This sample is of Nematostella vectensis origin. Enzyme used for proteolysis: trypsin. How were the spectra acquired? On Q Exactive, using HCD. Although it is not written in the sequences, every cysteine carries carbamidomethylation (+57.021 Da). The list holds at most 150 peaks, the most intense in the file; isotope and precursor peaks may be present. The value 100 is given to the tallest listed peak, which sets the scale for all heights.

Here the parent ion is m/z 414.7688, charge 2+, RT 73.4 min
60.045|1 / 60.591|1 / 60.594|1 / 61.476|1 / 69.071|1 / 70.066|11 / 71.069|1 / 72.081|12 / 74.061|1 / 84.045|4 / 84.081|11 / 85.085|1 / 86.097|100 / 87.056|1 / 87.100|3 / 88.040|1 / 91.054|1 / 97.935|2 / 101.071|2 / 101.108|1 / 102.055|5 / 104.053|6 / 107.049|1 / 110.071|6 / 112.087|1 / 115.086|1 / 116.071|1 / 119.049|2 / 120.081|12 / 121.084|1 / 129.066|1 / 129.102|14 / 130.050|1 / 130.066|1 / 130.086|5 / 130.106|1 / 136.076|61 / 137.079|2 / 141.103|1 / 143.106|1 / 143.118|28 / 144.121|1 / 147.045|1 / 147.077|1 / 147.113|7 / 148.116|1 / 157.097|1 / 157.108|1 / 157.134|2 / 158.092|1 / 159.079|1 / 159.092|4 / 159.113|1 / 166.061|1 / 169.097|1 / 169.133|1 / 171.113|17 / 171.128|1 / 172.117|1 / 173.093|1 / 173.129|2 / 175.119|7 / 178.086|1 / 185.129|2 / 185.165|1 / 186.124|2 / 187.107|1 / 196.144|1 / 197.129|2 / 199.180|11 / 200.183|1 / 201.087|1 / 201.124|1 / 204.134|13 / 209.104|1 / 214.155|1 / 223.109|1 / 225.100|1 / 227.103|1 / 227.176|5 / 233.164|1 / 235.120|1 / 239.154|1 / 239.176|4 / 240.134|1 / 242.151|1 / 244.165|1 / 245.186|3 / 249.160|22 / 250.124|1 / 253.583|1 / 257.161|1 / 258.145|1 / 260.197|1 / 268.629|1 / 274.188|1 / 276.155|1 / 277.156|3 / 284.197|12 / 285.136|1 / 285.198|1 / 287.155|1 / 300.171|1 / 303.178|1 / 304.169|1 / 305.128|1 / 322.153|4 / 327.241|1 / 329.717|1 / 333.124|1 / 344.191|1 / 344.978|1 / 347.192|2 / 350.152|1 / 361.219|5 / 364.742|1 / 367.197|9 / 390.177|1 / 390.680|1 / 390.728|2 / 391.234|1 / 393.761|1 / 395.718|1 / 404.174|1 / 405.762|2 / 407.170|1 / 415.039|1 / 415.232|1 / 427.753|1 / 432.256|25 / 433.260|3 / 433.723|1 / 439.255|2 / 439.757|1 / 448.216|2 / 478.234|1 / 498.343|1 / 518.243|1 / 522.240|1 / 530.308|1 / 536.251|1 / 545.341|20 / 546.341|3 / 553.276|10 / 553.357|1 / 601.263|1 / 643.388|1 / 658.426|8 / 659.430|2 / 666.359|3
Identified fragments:
ion	m/z
y1	175.119
y2	274.188
y3	361.219
y4	432.256
y5	545.341
y6	658.426
y6^2	329.717
b2	171.113
b3	284.197
y1-H2O	157.108
y1-NH3	158.092
y2-NH3	257.161
y3-NH3	344.191
a2	143.118
p-H2O^2	405.762
internal-LA-CO	157.134
internal-SV-CO	159.113
internal-SV-H2O	169.097
internal-LA	185.129
internal-SV	187.107
internal-LL-CO	199.180
internal-LL	227.176
internal-ASV-H2O	240.134
internal-ASV	258.145
immonium S	60.045
immonium V	72.081
immonium L/I	86.097
immonium R-NH3	112.087
immonium L/I M+1	87.100
a2 M+1	144.121
b2 M+1	172.117
internal-LL-CO M+1	200.183
b3 M+1	285.198
y4 M+1	433.260
y5 M+1	546.341
y6 M+1	659.430
Putative peptide: GLLLASVR
Estimated confidence: 0.95
Chemical formula: C37H69N11O10
Error: +0.2 ppm
Bond coverage: 6 of 7
Residues whose order the peaks leave open: G1-L2